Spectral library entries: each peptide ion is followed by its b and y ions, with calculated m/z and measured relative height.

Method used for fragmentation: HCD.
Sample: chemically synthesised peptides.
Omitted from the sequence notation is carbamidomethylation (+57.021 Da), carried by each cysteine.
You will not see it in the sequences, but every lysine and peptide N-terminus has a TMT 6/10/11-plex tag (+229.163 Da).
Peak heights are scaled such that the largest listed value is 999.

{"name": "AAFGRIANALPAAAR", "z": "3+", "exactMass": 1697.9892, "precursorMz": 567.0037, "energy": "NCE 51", "masses": [175.119, 243.145, 246.156, 301.207, 317.193, 366.721, 372.244, 388.230, 423.263, 458.782, 485.283, 515.803, 519.313, 551.322, 562.338, 576.334, 598.367, 607.864, 656.390, 669.404, 783.447, 854.484, 967.568, 1030.599, 1101.637], "heights": [999, 40, 90, 340, 90, 130, 589, 130, 30, 80, 549, 430, 300, 330, 20, 220, 90, 110, 30, 110, 80, 150, 60, 80, 20], "assignment": ["y1", "y5(2+)", "y2", "b1", "y3", "b5(2+)", "b2", "y4", "b6(2+)", "b7(2+)", "y5", "b8(2+)", "b3", "b9(2+)", "y11(2+)", "b4", "y6", "b10(2+)", "b11(2+)", "y7", "y8", "y9", "y10", "b8", "b9"]}

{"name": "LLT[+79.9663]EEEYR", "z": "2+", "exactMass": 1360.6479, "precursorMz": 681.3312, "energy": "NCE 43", "masses": [175.119, 338.182, 343.254, 456.338, 467.225, 596.267, 725.310], "heights": [919, 999, 719, 220, 150, 200, 60], "assignment": ["y1", "y2", "b1", "b2", "y3", "y4", "y5"]}

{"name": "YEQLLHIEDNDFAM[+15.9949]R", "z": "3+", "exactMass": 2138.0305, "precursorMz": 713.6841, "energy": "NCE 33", "masses": [175.119, 322.154, 393.191, 393.234, 507.285, 522.276, 540.260, 563.827, 628.348, 632.275, 650.335, 655.287, 685.861, 688.817, 742.883, 763.419, 769.330, 800.396, 873.930, 876.503, 884.357, 909.449, 1013.399, 1126.483, 1263.542], "heights": [130, 10, 20, 50, 999, 110, 120, 160, 130, 150, 410, 20, 110, 10, 30, 559, 60, 140, 30, 689, 60, 30, 130, 90, 20], "assignment": ["y1", "y2", "y3", "b1", "b6(2+)", "b2", "y4", "b7(2+)", "b8(2+)", "y10(2+)", "b3", "y5", "b9(2+)", "y11(2+)", "b10(2+)", "b4", "y6", "b11(2+)", "b12(2+)", "b5", "y7", "b13(2+)", "y8", "y9", "y10"]}

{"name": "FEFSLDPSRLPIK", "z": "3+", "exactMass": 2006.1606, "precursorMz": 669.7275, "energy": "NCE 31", "masses": [376.276, 377.239, 506.281, 520.345, 586.413, 654.843, 699.497, 751.451, 968.493], "heights": [20, 10, 20, 999, 50, 20, 20, 10, 270], "assignment": ["y1", "b1", "b2", "y7(2+)", "y3", "b9(2+)", "y4", "y11(2+)", "b6"]}

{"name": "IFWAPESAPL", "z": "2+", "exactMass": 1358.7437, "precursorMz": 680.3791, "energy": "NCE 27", "masses": [229.155, 300.192, 343.254, 490.323, 613.319, 676.402, 747.439, 973.534, 1060.567, 1131.604], "heights": [999, 20, 10, 20, 30, 50, 380, 40, 90, 470], "assignment": ["y2", "y3", "b1", "b2", "y6", "b3", "b4", "b6", "b7", "b8"]}

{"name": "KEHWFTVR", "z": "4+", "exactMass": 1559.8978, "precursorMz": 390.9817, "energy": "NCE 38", "masses": [175.119, 274.187, 285.181, 294.218, 347.208, 358.739, 375.235, 427.268, 520.308, 522.303, 587.428, 708.383, 716.471], "heights": [539, 130, 10, 230, 30, 999, 440, 719, 30, 569, 40, 100, 50], "assignment": ["y1", "y2", "b3(3+)", "b1(2+)", "b4(3+)", "b2(2+)", "y3", "b3(2+)", "b4(2+)", "y4", "b1", "y5", "b2"]}

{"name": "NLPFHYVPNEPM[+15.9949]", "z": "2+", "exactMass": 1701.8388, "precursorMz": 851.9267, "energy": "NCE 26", "masses": [166.053, 263.106, 344.213, 392.149, 457.297, 501.274, 550.808, 603.244, 656.356, 701.418, 702.313, 720.877, 838.477, 1001.541, 1100.609, 1440.747], "heights": [110, 999, 30, 40, 130, 120, 150, 709, 30, 100, 40, 110, 170, 240, 539, 60], "assignment": ["y1", "y2", "b1", "y3", "b2", "b6(2+)", "b7(2+)", "y5", "b9(2+)", "b4", "y6", "b10(2+)", "b5", "b6", "b7", "b10"]}

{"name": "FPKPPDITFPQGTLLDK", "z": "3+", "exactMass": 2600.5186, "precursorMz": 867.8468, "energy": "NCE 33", "masses": [376.276, 377.239, 416.278, 464.805, 491.303, 550.829, 570.845, 604.387, 624.363, 627.387, 677.910, 717.471, 751.445, 818.518, 831.549, 864.000, 875.540, 885.996, 943.035, 1003.599, 1100.651, 1113.151, 1113.632, 1140.682, 1247.720, 1253.766, 1348.767, 1354.813, 1461.851, 1501.882], "heights": [519, 310, 140, 40, 230, 310, 999, 200, 70, 90, 589, 120, 470, 60, 160, 60, 280, 50, 60, 70, 569, 140, 140, 60, 50, 60, 50, 50, 50, 80], "assignment": ["y1", "b1", "b3(2+)", "b4(2+)", "y2", "y8(2+)", "b6(2+)", "y3", "y9(2+)", "b7(2+)", "b8(2+)", "y4", "b9(2+)", "y5", "b3", "b11(2+)", "y6", "y14(2+)", "b13(2+)", "y7", "y8", "y16(2+)", "b16(2+)", "b6", "y9", "b7", "y10", "b8", "y11", "b9"]}

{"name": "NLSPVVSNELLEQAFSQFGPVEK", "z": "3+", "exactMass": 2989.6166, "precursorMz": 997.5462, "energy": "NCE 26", "masses": [344.213, 351.223, 376.276, 379.734, 453.268, 457.297, 505.318, 544.329, 560.814, 604.387, 634.348, 701.440, 733.896, 740.450, 758.461, 798.417, 839.519, 905.529, 926.551, 1033.588, 1040.594, 1120.620, 1169.636, 1267.688, 1282.720, 1338.725, 1395.804, 1466.784, 1524.847, 1595.827, 1652.906, 1723.943, 1871.011], "heights": [11, 22, 200, 11, 22, 44, 144, 178, 22, 22, 22, 522, 22, 200, 999, 22, 344, 555, 67, 155, 55, 311, 133, 266, 200, 100, 211, 44, 144, 33, 55, 33, 11], "assignment": ["b1", "y4(2+)", "y1", "y5(2+)", "y6(2+)", "b2", "y2", "b3", "y8(2+)", "y3", "y9(2+)", "y4", "y11(2+)", "b5", "y5", "y12(2+)", "b6", "y6", "b7", "y7", "b8", "y8", "b9", "y9", "b10", "y10", "b11", "y11", "b12", "y12", "b13", "b14", "b15"]}

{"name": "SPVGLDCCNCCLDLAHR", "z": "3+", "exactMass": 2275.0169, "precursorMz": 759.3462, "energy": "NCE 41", "masses": [175.119, 312.178, 317.202, 383.215, 414.255, 496.299, 513.323, 570.345, 611.326, 683.429, 724.410, 798.456, 884.441, 958.487, 1044.471, 1118.517, 1158.514, 1232.560, 1318.545], "heights": [649, 240, 609, 260, 40, 589, 569, 999, 300, 310, 180, 589, 170, 90, 110, 20, 80, 20, 20], "assignment": ["y1", "y2", "b1", "y3", "b2", "y4", "b3", "b4", "y5", "b5", "y6", "b6", "y7", "b7", "y8", "b8", "y9", "b9", "y10"]}

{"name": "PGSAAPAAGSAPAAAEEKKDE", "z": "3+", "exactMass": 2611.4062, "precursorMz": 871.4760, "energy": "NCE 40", "masses": [384.244, 471.276, 489.305, 542.314, 553.827, 613.351, 618.348, 620.345, 653.866, 689.385, 710.403, 724.904, 773.430, 781.441, 808.948, 852.478, 880.975, 909.499, 916.494, 977.603, 996.531, 1000.539, 1067.568, 1106.646, 1235.658, 1306.695, 1377.732, 1448.800, 1545.852], "heights": [90, 270, 50, 619, 60, 999, 30, 90, 30, 50, 30, 20, 230, 220, 40, 110, 20, 80, 10, 80, 140, 50, 100, 50, 40, 60, 40, 20, 50], "assignment": ["b2", "b3", "y4(2+)", "b4", "y5(2+)", "b5", "y6(2+)", "y3", "y7(2+)", "y8(2+)", "b6", "y9(2+)", "y10(2+)", "b7", "y11(2+)", "b8", "y13(2+)", "b9", "y14(2+)", "y4", "b10", "y16(2+)", "b11", "y5", "b13", "b14", "b15", "y9", "y10"]}

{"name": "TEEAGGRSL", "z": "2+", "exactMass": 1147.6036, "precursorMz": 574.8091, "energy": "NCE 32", "masses": [132.102, 219.134, 331.218, 432.257, 460.260, 465.746, 489.278, 509.262, 560.315, 589.303, 660.340, 689.358, 717.362, 774.383, 818.400], "heights": [71, 321, 178, 71, 321, 999, 36, 321, 571, 571, 321, 250, 143, 107, 214], "assignment": ["y1", "y2", "b1", "y4", "b2", "b7(2+)", "y5", "b8(2+)", "y6", "b3", "b4", "y7", "b5", "b6", "y8"]}

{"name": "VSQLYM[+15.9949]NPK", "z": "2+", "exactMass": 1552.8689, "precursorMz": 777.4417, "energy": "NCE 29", "masses": [329.239, 376.276, 416.271, 473.328, 544.329, 587.371, 657.413, 734.407, 820.477, 897.470, 967.512, 1010.554, 1081.555, 1138.613, 1225.645], "heights": [699, 90, 230, 999, 340, 270, 529, 210, 320, 320, 200, 210, 380, 60, 430], "assignment": ["b1", "y1", "b2", "y2", "b3", "y3", "b4", "y4", "b5", "y5", "b6", "y6", "b7", "y7", "y8"]}

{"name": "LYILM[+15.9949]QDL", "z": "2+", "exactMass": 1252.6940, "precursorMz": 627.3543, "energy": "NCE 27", "masses": [132.102, 247.129, 343.254, 375.187, 506.318, 522.223, 619.402, 635.307, 732.486, 879.521, 1007.580, 1122.607], "heights": [80, 140, 60, 170, 150, 100, 539, 30, 999, 599, 80, 60], "assignment": ["y1", "y2", "b1", "y3", "b2", "y4", "b3", "y5", "b4", "b5", "b6", "b7"]}